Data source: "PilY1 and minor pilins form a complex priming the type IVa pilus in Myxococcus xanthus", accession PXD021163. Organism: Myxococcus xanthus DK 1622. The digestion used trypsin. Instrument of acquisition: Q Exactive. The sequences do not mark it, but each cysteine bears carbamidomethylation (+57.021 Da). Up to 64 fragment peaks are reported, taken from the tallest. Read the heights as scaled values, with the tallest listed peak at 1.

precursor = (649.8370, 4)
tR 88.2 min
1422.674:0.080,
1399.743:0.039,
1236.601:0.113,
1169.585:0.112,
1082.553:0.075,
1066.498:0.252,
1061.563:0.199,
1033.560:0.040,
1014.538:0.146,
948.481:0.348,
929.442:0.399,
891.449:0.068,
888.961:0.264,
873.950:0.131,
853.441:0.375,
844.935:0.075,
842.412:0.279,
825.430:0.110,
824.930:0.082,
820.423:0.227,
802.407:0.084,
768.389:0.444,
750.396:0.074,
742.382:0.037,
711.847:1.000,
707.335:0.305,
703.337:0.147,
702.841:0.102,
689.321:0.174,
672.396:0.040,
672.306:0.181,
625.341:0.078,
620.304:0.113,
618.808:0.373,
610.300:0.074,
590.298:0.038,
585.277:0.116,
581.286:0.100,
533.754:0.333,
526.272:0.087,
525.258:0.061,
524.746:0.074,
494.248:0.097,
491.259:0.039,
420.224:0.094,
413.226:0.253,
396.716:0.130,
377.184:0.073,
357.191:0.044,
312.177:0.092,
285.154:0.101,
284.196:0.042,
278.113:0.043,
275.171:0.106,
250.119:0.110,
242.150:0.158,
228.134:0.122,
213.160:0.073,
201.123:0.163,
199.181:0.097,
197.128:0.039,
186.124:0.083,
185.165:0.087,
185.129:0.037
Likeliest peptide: AGKYAESLAGLIWGLHSGLSGDTHR (0.99)
Modifications: none
Precursor error: -0.2 ppm
From protein: Amidohydrolase family protein (MXAN_0094, Q1DG46)
Protein positions: 24-48
Species: Myxococcus xanthus
Neutral mass: 2595.319 Da
Peak labels: 711.847 [y(13)(2+)], 768.389 [y(14)(2+)], 929.442 [y(9)], 853.441 [y(16)(2+)], 618.808 [y(12)(2+)], 948.481 [b(10)], 533.754 [y(10)(2+)], 707.335 [b(7)], 842.412 [y(8)], 888.961 [y(17)(2+)], 413.226 [y(3)], 1066.498 [y(10)], 820.423 [b(8)], 1061.563 [b(11)], 672.306 [y(6)], 689.321 [b(7)-H2O], 201.123 [SL internal], 242.150 [LAG internal], 703.337 [y(13)-NH3(2+)], 585.277 [y(5)], 620.304 [b(6)], 1236.601 [y(12)], 825.430 [y(15)(2+)+i], 702.841 [y(13)-H2O(2+)], 581.286 [y(11)-H2O(2+)], 494.248 [WGLH internal], 420.224 [b(4)], 312.177 [y(2)], 802.407 [b(8)-H2O], 186.124 [GK internal], 824.930 [y(15)(2+)], 1422.674 [y(13)], 844.935 [y(16)-NH3(2+)], 610.300 [y(12)-NH3(2+)], 524.746 [y(10)-H2O(2+)], 891.449 [b(9)], 357.191 [IWG internal], 284.196 [GLI internal], 1033.560 [a(11)], 491.259 [b(5)], 1399.743 [b(14)-H2O], 590.298 [y(11)(2+)], 185.129 [LA internal]